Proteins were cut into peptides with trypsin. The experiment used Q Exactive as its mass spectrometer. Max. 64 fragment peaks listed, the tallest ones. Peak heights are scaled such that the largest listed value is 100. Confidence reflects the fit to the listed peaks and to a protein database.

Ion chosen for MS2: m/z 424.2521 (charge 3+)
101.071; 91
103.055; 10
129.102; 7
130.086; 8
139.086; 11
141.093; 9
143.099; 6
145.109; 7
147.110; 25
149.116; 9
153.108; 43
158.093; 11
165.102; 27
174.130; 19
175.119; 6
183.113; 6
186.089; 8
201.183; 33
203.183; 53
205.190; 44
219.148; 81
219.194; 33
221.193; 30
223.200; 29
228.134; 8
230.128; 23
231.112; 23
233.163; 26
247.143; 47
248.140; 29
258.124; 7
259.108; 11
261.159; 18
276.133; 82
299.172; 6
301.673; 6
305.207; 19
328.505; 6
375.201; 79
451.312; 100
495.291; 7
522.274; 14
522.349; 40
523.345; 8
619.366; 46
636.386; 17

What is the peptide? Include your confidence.
  VFQFLNAK[iTRAQ8plex], 99%

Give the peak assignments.
imm Q 101.071 | a2 219.148 | b2 247.143 | whole tag 305.207 | b3 375.201 | y1 451.312 | b4 522.274 | y2 522.349 | y3-NH3 619.366 | y3 636.386

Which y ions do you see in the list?
y1, y2 and y3.

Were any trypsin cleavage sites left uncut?
The peptide contains none.

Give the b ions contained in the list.
b2, b3 and b4.